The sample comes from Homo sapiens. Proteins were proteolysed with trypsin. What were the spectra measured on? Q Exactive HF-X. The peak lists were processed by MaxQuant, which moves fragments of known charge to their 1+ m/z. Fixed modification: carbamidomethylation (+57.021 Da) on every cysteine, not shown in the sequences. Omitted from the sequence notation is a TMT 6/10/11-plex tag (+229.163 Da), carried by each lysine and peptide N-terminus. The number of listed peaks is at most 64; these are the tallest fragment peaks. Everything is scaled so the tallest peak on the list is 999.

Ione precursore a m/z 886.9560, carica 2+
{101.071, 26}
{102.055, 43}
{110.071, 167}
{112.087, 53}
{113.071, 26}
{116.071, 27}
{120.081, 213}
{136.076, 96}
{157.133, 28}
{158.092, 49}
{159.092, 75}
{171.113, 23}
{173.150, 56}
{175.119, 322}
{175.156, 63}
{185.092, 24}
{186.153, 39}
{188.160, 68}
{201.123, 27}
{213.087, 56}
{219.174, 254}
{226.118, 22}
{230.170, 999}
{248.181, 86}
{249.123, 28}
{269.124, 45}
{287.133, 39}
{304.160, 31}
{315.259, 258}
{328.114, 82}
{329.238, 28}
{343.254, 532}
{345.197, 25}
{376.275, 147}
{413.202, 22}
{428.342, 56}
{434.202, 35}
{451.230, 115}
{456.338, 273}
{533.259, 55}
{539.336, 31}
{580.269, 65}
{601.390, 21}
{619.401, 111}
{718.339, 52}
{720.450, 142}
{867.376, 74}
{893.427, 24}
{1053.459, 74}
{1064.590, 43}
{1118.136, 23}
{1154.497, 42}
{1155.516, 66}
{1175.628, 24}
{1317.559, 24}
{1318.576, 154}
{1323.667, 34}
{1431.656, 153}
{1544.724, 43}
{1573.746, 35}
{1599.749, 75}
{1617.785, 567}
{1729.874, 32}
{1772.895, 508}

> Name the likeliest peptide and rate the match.
LIYTWGTEEFER [0.99]

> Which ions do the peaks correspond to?
230.170 [cleaved tag]; 343.254 [b1]; 1772.895 [precursor]; 175.119 [y1]; 456.338 [b2]; 315.259 [a1]; 120.081 [immonium F]; 720.450 [b4]; 451.230 [y3]; 619.401 [b3]; 136.076 [immonium Y]; 159.092 [immonium W]; 867.376 [y7]; 1053.459 [y8]; 580.269 [y4]; 428.342 [a2]; 112.087 [immonium R-NH3]; 158.092 [y1-NH3]; 102.055 [immonium E]; 1064.590 [b7]; 1154.497 [y9]; 287.133 [y2-NH3]; 434.202 [y7 2+]; 304.160 [y2]; 1317.559 [y10]; 1175.628 [b8-H2O]; 601.390 [b3-H2O]

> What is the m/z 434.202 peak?
m/z 434.202 is assigned as y7 2+, that is, the last 7 residues (GTEEFER), charge 2+.

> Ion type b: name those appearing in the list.
b1, b2, b3, b4 and b7.

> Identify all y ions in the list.
y1, y2, y3, y4, y7, y8, y9 and y10.

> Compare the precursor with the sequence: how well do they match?
The deviation from the calculated m/z of 886.9565 is -0.5 ppm.